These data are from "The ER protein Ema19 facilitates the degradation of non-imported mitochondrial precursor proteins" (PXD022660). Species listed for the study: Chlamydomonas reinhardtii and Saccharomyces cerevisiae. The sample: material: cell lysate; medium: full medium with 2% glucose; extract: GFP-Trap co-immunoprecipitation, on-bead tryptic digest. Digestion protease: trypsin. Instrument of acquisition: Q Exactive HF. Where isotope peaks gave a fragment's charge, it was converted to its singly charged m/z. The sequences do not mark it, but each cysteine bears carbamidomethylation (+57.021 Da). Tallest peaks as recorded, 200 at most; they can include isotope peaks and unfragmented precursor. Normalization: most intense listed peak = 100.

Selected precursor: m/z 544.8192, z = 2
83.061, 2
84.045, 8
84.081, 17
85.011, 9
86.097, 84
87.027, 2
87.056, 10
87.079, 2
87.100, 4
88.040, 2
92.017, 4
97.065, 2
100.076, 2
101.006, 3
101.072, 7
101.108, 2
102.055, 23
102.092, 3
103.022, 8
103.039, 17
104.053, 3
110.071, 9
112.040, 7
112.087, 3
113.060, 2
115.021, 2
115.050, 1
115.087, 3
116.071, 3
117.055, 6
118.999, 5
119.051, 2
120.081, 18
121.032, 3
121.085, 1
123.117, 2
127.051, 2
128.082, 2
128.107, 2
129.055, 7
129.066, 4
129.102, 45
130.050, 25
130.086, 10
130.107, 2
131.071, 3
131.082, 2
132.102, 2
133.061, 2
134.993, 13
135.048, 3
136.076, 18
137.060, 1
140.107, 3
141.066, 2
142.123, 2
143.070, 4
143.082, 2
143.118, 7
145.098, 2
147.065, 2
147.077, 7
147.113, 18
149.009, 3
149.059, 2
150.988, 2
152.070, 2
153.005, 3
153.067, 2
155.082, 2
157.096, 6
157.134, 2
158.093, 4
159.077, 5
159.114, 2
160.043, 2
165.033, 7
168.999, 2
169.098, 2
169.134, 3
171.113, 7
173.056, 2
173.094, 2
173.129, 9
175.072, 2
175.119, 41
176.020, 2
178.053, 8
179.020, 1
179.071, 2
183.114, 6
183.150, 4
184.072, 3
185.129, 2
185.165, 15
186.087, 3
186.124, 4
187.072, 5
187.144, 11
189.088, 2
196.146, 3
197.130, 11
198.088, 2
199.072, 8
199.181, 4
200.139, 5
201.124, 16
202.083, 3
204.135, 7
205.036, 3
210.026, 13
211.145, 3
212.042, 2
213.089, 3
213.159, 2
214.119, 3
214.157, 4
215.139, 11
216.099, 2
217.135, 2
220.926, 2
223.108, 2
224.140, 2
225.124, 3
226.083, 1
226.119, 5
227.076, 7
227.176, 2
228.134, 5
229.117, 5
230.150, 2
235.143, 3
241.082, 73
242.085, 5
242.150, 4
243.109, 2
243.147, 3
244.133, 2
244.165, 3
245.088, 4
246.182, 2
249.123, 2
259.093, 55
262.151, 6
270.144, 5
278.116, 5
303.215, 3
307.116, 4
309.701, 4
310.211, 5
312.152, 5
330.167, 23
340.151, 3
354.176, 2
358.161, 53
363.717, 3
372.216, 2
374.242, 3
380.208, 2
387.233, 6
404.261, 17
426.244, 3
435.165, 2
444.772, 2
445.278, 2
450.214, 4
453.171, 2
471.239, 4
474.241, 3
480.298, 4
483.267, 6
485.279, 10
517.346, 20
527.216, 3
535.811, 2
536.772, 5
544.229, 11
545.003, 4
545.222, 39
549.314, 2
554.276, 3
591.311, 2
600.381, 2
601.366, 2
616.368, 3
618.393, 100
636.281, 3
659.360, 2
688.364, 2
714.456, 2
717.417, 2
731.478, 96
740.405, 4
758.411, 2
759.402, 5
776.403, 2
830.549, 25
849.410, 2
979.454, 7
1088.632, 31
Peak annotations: 84.045 is imm E-H2O, 84.081 is imm K-NH3, 86.097 is imm L/I, 101.108 is imm K, 102.055 is a1, 112.087 is imm R-NH3, 130.050 is b1, 158.093 is y1-NH3, 175.119 is y1, 185.165 is int VI-CO, 187.144 is int IT-CO, 197.130 is int IT-H2O, 201.124 is int EV-CO, 213.159 is int VI, 215.139 is int IT, 229.117 is int EV, 230.150 is int TK, 241.082 is b2-H2O, 242.085 is b2-H2O M+1, 259.093 is b2, 303.215 is y2, 309.701 is y5++, 330.167 is a3, 340.151 is b3-H2O, 358.161 is b3, 387.233 is y3-NH3, 404.261 is y3, 480.298 is y8++, 517.346 is y4, 535.811 is prec-H2O++, 600.381 is y5-H2O, 601.366 is y5-NH3, 618.393 is y5, 714.456 is y6-NH3, 731.478 is y6, 830.549 is y7, 1088.632 is prec
Proposed peptide: (+42.01)-SEVITITKR
Reliability: very strong, 99%
Modified residues: acetylation on the N-terminus | Chemical formula: C47H85N13O16 | Monoisotopic mass: 1087.6237 Da | Share of listed intensity explained: 53% | Protein: Exosome complex component RRP4 (RRP4, P38792) | Position in protein: 2-10 | Protein's organism: Saccharomyces cerevisiae